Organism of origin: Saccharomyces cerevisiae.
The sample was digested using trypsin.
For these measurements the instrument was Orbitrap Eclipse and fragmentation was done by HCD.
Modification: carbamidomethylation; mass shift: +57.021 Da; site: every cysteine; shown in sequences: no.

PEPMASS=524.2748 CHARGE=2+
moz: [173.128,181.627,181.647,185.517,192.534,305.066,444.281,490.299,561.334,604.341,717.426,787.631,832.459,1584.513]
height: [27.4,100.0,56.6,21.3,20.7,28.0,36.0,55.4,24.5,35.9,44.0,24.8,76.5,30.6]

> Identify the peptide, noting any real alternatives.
{"TNDINPVFK": "high"}

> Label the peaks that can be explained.
832.459 -> y7; 490.299 -> y4; 717.426 -> y6; 604.341 -> y5

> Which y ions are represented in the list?
y4, y5, y6 and y7.

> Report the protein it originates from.
Exocyst complex component SEC3 (SEC3, P33332), residues 912 to 920.

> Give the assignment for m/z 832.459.
The m/z 832.459 peak is y7, meaning the last 7 residues (DINPVFK), charge 1+.

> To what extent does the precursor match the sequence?
The calculated m/z comes out at 524.2771, for an error of -4.4 ppm.